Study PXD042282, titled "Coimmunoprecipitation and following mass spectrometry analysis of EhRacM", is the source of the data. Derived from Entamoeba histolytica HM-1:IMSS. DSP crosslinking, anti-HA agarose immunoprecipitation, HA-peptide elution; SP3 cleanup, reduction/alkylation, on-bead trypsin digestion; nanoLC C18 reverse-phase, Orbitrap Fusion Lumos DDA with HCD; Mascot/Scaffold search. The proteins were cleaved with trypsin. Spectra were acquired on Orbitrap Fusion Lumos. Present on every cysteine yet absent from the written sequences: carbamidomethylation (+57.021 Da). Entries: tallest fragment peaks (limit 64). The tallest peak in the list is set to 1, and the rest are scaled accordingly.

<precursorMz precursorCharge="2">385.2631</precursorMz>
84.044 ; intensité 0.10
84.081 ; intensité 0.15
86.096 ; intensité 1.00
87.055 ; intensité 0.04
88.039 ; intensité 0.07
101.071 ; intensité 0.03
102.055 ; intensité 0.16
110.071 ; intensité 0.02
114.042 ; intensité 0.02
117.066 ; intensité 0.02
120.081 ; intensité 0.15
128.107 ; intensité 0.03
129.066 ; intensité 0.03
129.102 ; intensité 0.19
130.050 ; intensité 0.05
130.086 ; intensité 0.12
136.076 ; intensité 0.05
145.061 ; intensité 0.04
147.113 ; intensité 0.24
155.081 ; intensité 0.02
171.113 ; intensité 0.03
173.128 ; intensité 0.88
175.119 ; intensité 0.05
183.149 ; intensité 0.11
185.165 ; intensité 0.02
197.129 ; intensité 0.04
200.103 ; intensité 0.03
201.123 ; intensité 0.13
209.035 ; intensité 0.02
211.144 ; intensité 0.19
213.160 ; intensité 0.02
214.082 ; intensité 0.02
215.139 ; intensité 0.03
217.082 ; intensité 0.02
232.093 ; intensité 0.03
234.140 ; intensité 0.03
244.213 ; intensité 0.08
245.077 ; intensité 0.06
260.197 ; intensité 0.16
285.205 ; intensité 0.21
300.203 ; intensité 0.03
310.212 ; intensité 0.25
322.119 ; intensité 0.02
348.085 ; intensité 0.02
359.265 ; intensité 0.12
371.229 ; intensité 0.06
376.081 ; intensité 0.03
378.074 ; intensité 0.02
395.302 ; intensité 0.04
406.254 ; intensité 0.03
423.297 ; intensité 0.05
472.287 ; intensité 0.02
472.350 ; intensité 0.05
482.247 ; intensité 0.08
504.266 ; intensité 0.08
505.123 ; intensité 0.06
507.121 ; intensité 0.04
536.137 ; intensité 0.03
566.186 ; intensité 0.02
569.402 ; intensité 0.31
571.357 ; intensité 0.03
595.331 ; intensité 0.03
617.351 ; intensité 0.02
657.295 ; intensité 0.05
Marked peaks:
y_1 147.113
y_2 260.197
y_3 359.265
y_4 472.350
y_5 569.402
y_5++ 285.205
b_2 201.123
y_1-H2O 129.102
y_1-NH3 130.086
a_2 173.128
internal-IP-CO 183.149
internal-IV-CO 185.165
internal-IP 211.144
internal-IV 213.160
internal-PIV 310.212
internal-IPIV 423.297
immonium K-NH3 84.081
immonium L/I 86.096
Best hit: SIPIVIK (toss-up); alternatively SIPIVLK (toss-up)
Mass alone cannot separate the I and L versions.